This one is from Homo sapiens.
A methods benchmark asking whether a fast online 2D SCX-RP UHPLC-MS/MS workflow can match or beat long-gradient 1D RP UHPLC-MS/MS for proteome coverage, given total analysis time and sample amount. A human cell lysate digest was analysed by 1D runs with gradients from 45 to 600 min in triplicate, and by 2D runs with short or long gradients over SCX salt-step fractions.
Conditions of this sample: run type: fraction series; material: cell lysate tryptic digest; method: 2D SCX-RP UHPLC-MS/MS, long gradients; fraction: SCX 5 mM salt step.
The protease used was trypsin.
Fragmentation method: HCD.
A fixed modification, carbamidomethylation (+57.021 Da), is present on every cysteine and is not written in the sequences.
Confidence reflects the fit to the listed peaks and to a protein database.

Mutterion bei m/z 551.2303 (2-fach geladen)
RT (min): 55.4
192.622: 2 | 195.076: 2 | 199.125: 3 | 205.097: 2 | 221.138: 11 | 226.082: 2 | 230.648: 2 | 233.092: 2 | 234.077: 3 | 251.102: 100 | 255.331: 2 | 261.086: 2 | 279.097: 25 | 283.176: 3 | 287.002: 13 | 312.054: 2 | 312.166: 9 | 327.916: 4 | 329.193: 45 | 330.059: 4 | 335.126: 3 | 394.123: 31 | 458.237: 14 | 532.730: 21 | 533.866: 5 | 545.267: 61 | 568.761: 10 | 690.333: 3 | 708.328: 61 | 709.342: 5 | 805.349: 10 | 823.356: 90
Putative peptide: N[Deamidated]YDYSEPGR, probability 99%
PTMs: deamidation on N1 | Chemical formula: C47H64N12O19 | Monoisotopic mass: 1100.4411 Da | Explained intensity: 81% | Backbone bonds with an ion: 5 of 8 | Protein match: Ubiquitin carboxyl-terminal hydrolase 15 (USP15, Q9Y4E8) | Protein positions: 273-281 | Organism: Homo sapiens | Residues the ladder does not order: N1-Y2, P7-R9
Assignments: 251.102 (a2), 261.086 (b2-H2O), 279.097 (b2), 312.166 (y3-NH3), 329.193 (y3), 394.123 (b3), 458.237 (y4), 545.267 (y5), 708.328 (y6), 805.349 (y7-H2O), 823.356 (y7)